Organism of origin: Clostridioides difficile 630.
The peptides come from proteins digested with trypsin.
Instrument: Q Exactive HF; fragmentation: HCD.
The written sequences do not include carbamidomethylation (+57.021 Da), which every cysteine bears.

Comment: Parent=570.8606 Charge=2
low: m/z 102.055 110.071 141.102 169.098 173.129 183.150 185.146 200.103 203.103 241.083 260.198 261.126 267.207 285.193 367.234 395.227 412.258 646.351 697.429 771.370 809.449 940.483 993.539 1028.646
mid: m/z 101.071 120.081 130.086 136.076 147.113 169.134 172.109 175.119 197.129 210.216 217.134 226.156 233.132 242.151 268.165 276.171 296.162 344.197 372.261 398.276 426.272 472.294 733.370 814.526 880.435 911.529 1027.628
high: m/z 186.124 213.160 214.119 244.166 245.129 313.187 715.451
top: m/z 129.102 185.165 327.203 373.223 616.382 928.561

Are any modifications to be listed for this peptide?
Negative.

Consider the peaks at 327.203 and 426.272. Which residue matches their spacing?
Taking the difference yields 99.069, in agreement with valine (V), residue mass 99.068.

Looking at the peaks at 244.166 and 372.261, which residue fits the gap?
Gap: 128.095 | Match: lysine (K) | Residue mass: 128.095

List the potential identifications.
IVNVVPFKPK (confident, 99%)

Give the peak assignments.
120.081 is imm. F; 129.102 is y1-H2O; 130.086 is y1-NH3; 147.113 is y1; 169.134 is internal VP-CO; 185.165 is a2; 186.124 is internal VN-CO; 197.129 is internal VP; 213.160 is b2; 214.119 is internal VN; 217.134 is internal PF-CO; 226.156 is y2-H2O; 244.166 is y2; 245.129 is internal PF; 276.171 is internal FK; 313.187 is internal VNV; 327.203 is b3; 344.197 is internal VPF; 372.261 is y3; 373.223 is internal PFK; 398.276 is a4; 412.258 is internal VNVV; 426.272 is b4; 472.294 is internal VPFK; 616.382 is y5; 715.451 is y6; 814.526 is y7; 911.529 is y8-NH3; 928.561 is y8; 1027.628 is y9

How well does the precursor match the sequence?
By calculation the m/z is 570.8606, which means an error of 0.0 ppm.

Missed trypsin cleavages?
There are none.